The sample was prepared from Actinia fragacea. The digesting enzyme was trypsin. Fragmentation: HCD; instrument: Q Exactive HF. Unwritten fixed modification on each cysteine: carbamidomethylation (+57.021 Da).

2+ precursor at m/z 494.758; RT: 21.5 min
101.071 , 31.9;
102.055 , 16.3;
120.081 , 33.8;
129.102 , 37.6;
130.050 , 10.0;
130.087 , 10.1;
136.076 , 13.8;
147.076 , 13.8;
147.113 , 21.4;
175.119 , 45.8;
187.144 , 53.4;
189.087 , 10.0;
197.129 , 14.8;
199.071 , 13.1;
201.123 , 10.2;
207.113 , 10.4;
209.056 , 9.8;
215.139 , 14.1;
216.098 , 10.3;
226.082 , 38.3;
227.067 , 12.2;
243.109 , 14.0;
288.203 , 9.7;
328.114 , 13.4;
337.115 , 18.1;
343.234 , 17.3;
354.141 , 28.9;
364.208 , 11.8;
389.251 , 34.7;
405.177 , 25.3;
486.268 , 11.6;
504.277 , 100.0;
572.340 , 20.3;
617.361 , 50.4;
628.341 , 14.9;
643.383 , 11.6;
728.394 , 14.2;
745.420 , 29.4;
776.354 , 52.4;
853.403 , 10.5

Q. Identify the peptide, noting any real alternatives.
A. ENQIDTLR (99%)

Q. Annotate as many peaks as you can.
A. {"101.071": "Imm-Q", "102.055": "a1", "175.119": "y1", "187.144": "int(TL-CO)", "197.129": "int(TL-H2O)", "215.139": "int(TL)", "216.098": "a2", "226.082": "b2-H2O", "227.067": "b2-NH3", "243.109": "int(NQ)", "288.203": "y2", "354.141": "b3-H2O", "364.208": "y6-H2O 2+", "389.251": "y3", "486.268": "y4-H2O", "504.277": "y4", "617.361": "y5", "728.394": "y6-NH3", "745.420": "y6"}

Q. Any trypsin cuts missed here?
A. It has none.